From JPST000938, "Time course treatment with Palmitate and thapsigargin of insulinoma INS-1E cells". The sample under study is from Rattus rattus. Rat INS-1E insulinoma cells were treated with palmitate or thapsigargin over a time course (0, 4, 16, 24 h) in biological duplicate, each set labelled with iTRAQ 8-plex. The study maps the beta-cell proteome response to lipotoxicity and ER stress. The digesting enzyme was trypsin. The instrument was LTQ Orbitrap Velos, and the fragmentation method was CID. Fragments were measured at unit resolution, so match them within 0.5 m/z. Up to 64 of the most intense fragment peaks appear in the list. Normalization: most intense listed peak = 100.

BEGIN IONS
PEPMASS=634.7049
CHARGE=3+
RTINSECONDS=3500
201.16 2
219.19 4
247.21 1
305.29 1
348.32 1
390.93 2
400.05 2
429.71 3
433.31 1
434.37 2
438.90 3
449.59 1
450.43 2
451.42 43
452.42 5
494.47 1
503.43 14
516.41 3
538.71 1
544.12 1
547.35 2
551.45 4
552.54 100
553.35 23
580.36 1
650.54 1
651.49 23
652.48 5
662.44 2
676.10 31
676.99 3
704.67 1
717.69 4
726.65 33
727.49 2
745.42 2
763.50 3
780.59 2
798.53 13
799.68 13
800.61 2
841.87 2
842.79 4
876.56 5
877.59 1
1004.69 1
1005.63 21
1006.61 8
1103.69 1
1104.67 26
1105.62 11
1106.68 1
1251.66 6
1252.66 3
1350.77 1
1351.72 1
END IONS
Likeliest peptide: [iTRAQ8plex]-ELDTIEVFVTK[iTRAQ8plex]
Estimated confidence: high, 99%
PTMs: an iTRAQ 8-plex tag on the N-terminus and an iTRAQ 8-plex tag on K11
Molecular formula: C73[13C]14H144N18[15N]2O26
Mass error: -2.2 ppm
Matched intensity: 87%
Bonds covered: 9 of 10
Source protein: Alpha/beta hydrolase domain-containing protein 17A (Abhd17a, Q5XIJ5)
Location: 82-92
Measured neutral mass: 1901.093 Da
Order taken from the database: E1-L2
Ions assigned: 451.42 y1, 552.54 y2, 651.49 y3, 798.53 y4, 400.05 y4²⁺, 547.35 b2, 662.44 b3, 763.50 b4, 876.56 b5, 438.90 b5²⁺, 1005.63 b6, 503.43 b6²⁺, 1104.67 b7, 1251.66 b8, 1350.77 b9, 676.10 b9²⁺, 726.65 b10²⁺, 780.59 y4-H2O, 429.71 b5-H2O²⁺, 717.69 b10-H2O²⁺, 452.42 y1 isotope, 553.35 y2 isotope, 652.48 y3 isotope, 877.59 b5 isotope, 1006.61 b6 isotope, 1105.62 b7 isotope, 1252.66 b8 isotope, 1351.72 b9 isotope